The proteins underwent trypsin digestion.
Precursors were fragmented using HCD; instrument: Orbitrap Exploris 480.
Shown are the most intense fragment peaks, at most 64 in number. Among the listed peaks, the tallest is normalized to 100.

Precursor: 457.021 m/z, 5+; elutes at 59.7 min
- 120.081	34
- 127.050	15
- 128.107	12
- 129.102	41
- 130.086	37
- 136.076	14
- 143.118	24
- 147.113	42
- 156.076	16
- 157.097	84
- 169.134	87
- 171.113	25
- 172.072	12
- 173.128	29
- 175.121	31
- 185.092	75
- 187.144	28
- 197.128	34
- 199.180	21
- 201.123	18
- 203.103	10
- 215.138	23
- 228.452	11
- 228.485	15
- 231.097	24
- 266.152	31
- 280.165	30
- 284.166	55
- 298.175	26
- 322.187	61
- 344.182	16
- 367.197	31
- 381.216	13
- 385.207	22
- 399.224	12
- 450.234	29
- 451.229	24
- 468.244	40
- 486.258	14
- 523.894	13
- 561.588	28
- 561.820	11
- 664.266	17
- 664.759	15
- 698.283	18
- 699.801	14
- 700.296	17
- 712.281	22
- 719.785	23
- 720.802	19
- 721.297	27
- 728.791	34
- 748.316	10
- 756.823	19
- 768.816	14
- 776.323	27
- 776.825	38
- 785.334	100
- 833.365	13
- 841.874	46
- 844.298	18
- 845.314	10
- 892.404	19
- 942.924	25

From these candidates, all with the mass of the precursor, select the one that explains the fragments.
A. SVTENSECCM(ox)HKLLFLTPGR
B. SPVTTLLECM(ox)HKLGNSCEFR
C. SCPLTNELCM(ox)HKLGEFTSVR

B (SPVTTLLECM(ox)HKLGNSCEFR).

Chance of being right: 99%
Peaks accounted for: 175.121 y1 | 322.187 y2 | 451.229 y3 | 720.802 y12^2 | 785.334 y13^2 | 523.894 y13^3 | 841.874 y14^2 | 561.588 y14^3 | 185.092 b2 | 284.166 b3 | 385.207 b4 | 486.258 b5 | 776.323 y13-H2O^2 | 776.825 y13-NH3^2 | 833.365 y14-NH3^2 | 266.152 b3-H2O | 367.197 b4-H2O | 468.244 b5-H2O | 157.097 a2 | 143.118 int LG-CO | 169.134 int PV-CO | 171.113 int LG | 172.072 int GN | 173.128 int VT-CO | 187.144 int TL-CO | 197.128 int PV | 201.123 int VT | 203.103 int TT | 215.138 int TL | 280.165 int PVT-H2O | 298.175 int PVT | 399.224 int PVTT | 120.081 imm. F | 721.297 y12^2 iso1